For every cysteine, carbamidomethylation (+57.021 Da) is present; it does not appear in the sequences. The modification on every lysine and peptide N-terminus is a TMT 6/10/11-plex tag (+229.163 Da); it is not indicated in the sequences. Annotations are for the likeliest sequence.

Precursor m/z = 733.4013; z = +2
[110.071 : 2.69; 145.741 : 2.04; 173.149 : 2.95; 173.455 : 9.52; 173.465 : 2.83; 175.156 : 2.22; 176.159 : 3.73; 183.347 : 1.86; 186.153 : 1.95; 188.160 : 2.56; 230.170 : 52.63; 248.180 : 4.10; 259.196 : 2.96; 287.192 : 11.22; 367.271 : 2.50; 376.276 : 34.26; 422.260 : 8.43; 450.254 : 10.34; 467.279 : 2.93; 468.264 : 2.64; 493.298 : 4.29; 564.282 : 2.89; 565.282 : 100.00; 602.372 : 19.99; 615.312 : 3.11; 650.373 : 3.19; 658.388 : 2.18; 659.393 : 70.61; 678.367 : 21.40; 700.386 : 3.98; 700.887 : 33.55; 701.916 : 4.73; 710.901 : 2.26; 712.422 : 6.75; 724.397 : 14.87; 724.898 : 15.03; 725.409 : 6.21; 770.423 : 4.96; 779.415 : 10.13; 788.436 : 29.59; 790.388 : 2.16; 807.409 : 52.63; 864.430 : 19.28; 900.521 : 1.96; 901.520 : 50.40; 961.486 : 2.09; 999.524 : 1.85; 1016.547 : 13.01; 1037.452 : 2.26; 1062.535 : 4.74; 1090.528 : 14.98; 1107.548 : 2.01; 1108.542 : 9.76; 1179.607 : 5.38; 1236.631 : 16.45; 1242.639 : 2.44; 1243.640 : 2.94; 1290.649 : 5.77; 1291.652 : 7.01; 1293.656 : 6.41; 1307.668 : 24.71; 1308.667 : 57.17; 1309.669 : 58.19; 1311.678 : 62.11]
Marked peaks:
376.28 y(1)
602.37 y(3)
659.39 y(4)
788.44 y(5)
901.52 y(6)
1016.55 y(7)
1179.61 y(8)
287.19 b(1)
450.25 b(2)
565.28 b(3)
678.37 b(4)
807.41 b(5)
864.43 b(6)
961.49 b(7)
1090.53 b(8)
770.42 y(5)-H2O
999.52 y(7)-NH3
259.20 a(1)
422.26 a(2)
650.37 a(4)
779.42 a(5)
1062.54 a(8)
724.40 prec-H2O^2+
230.17 intact tag
724.90 prec-H2O^2+ iso1
Leading candidate: GYDIEGPEK
Confidence: 99%
Modified residues: only the fixed ones; Mass error: +1.0 ppm; Matched intensity: 60%; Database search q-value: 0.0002; Protein match: Cilia- and flagella-associated protein 95 (CFAP95, Q5VTT2); Organism: Homo sapiens; Observed mass: 1464.788 Da; Order not fixed by the main ion series: none

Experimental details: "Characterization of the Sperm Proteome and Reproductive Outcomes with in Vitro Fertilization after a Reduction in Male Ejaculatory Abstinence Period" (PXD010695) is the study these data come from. Sample origin: Homo sapiens. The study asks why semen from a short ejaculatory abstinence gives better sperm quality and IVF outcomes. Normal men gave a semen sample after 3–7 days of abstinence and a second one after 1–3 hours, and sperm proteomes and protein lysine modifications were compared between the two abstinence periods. Experimental condition: material: sperm from semen; clinical group: normal. The protein sample was treated with trypsin for digestion. Spectra were recorded on Orbitrap Fusion using HCD fragmentation.